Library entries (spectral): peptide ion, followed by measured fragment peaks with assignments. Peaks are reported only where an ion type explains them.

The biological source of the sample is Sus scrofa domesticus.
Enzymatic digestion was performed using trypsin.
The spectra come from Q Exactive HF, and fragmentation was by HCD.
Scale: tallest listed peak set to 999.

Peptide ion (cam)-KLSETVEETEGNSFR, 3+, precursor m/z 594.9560
1) 141.103, 116 b2-H2O^2
2) 158.092, 40 y1-NH3
3) 172.072, 169 int(GN)
4) 173.128, 43 int(LS-CO)
5) 175.119, 186 y1
6) 186.124, 157 b1
7) 201.124, 60 int(LS)
8) 203.103, 88 int(ET-CO)
9) 213.087, 110 int(ET-H2O)
10) 229.119, 39 int(VE)
11) 231.098, 110 int(ET)
12) 241.081, 85 int(EE-H2O)
13) 259.092, 95 int(EE)
14) 300.118, 62 int(SET-H2O)
15) 318.130, 59 int(SET)
16) 322.188, 86 y2
17) 409.220, 137 y3
18) 417.198, 66 int(SETV)
19) 506.233, 52 y4-NH3
20) 515.283, 81 b4
21) 523.261, 116 y4
22) 563.260, 105 y5-NH3
23) 580.285, 999 y5
24) 589.283, 74 p-NH3^3
25) 598.321, 152 b5-H2O
26) 616.331, 209 b5
27) 687.405, 76 a6
28) 691.316, 84 y6-H2O
29) 692.303, 57 y6-NH3
30) 697.389, 115 b6-H2O
31) 709.328, 452 y6
32) 715.399, 230 b6
33) 810.375, 419 y7
34) 826.429, 48 b7-H2O
35) 844.442, 150 b7
36) 921.410, 114 y8-H2O
37) 939.418, 207 y8
38) 973.486, 88 b8
39) 1050.449, 104 y9-H2O
40) 1056.518, 49 b9-H2O
41) 1068.465, 118 y9
Match confidence: high, 85%